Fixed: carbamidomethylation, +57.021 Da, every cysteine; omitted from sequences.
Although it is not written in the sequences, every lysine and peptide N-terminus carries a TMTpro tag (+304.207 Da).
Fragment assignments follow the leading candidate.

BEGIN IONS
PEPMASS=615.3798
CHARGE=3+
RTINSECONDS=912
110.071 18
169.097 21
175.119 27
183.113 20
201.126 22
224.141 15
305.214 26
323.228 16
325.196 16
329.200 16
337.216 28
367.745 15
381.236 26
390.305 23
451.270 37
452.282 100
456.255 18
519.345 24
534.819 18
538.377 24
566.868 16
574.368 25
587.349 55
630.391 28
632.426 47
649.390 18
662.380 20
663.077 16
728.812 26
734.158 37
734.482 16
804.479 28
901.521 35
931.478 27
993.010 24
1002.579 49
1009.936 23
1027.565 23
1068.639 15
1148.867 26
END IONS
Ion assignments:
| m/z | ion |
|---|---|
| 175.119 | y1 |
| 305.214 | whole tag |
| 390.305 | a1 |
| 451.270 | y8²⁺ |
| 456.255 | y4-NH3 |
| 519.345 | b2 |
| 632.426 | b3 |
| 804.479 | y7 |
| 901.521 | y8 |
| 1002.579 | y9 |
Suggested sequence: ITIPITPAFLGQLR
Chance of being right: 0.90
Modified residues: only the fixed ones
Elemental formula: C81[13C]7H147N19[15N]2O21
Matched intensity: 30%
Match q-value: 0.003
Neutral mass: 1843.118 Da
Order not fixed by the main ion series: I1-T2, P4-I5, A8-L13

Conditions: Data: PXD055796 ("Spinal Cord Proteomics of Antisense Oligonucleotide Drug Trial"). This sample is of Homo sapiens origin. Experimental condition: run type: fraction series; material: spinal cord tissue; extract: high-pH reversed-phase peptide fraction; fraction: 55. Protease: trypsin. Setup: Orbitrap Astral, HCD.